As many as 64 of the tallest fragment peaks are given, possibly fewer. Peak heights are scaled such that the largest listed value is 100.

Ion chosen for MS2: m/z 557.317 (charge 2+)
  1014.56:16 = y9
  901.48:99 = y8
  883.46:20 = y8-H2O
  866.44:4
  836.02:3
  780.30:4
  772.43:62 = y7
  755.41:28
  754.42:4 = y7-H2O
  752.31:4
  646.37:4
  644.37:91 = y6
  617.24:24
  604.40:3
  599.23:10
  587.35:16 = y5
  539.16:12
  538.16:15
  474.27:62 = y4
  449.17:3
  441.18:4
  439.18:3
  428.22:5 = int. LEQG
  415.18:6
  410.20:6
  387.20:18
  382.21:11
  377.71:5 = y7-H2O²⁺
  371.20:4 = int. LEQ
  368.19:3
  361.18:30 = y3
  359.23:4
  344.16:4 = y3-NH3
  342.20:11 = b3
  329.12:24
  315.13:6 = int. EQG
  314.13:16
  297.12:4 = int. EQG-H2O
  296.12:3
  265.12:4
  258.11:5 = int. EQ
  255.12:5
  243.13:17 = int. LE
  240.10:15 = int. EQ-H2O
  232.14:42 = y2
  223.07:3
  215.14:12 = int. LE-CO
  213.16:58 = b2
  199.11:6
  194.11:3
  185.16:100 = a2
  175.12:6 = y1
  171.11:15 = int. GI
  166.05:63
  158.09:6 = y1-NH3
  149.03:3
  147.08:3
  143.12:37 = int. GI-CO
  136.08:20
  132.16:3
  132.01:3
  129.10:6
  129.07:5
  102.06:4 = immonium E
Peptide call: VLEQGIIEGR
Estimated confidence: 0.99
Close rivals: none
Mods: none; Molecular formula: C48H84N14O16; Monoisotopic mass: 1112.6190 Da; Bonds covered: 9 of 9; Protein: Magnesium-transporting ATPase, P-type 1 (mgtA, Q180M0); Location: 679-688; Neutral mass: 1112.619 Da; Cleavage: one end was not made by the enzyme; Residues the ladder does not order: none

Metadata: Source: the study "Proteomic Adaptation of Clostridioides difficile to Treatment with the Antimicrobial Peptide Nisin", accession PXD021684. Species sampled: Clostridioides difficile 630. Enzyme used for proteolysis: trypsin. The technique used to fragment the peptides was HCD.